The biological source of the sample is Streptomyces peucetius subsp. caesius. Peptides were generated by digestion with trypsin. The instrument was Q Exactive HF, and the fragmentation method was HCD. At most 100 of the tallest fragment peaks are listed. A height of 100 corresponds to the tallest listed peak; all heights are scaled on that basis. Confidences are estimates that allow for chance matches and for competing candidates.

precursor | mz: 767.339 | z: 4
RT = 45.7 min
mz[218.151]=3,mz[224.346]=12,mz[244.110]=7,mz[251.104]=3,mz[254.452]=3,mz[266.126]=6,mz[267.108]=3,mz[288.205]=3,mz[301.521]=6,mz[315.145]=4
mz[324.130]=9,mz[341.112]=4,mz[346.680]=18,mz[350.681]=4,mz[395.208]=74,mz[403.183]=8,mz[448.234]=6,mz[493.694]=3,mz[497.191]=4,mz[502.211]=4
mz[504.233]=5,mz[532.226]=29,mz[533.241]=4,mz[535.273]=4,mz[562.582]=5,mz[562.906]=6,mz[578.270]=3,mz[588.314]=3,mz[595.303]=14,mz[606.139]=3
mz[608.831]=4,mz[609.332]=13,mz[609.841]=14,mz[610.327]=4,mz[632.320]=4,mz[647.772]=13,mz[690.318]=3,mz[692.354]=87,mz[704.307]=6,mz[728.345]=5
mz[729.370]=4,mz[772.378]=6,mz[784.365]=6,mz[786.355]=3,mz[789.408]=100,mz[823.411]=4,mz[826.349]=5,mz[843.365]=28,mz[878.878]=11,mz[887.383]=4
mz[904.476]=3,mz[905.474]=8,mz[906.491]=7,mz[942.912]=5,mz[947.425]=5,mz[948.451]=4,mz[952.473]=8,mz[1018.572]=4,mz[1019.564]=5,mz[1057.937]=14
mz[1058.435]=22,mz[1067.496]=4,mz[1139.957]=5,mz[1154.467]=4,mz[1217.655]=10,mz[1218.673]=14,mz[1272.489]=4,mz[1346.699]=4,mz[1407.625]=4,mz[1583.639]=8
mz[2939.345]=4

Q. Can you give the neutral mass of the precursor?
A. 3065.327 Da, from (m/z − 1.00728) × 4.

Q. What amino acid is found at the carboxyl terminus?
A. Arginine [R].

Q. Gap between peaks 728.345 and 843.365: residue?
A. The interval measures 115.020 and matches aspartate (D), residue mass 115.027.

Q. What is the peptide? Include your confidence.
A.
- AHGHEPVDC(cam)GPHIYDAQDDYPPFC(cam)LR [firm]

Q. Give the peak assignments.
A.
266.13: b3
267.11: int. HE
288.21: y2
315.15: b6(2+)
324.13: int. GHE
346.68: y5(2+)
395.21: y6(2+)
403.18: b4
448.23: y3
502.21: b9(2+)
504.23: a5
532.23: b5
562.58: b15(3+)
578.27: y4-NH3
595.30: y4
647.77: b12(2+)
692.35: y5
704.31: b13(2+)
728.35: b7
772.38: y6-NH3
789.41: y6
843.37: b8
878.88: b16(2+)
942.91: b17(2+)
952.47: y7
1057.94: b19(2+)
1058.44: b19(2+)+i
1067.50: y8
1407.63: b13

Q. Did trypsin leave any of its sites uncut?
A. The peptide contains none.

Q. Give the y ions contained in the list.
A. y2, y3, y4, y5, y6, y7 and y8.

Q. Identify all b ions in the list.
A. b3, b4, b5, b6, b7, b8, b9, b12, b13, b15, b16, b17 and b19.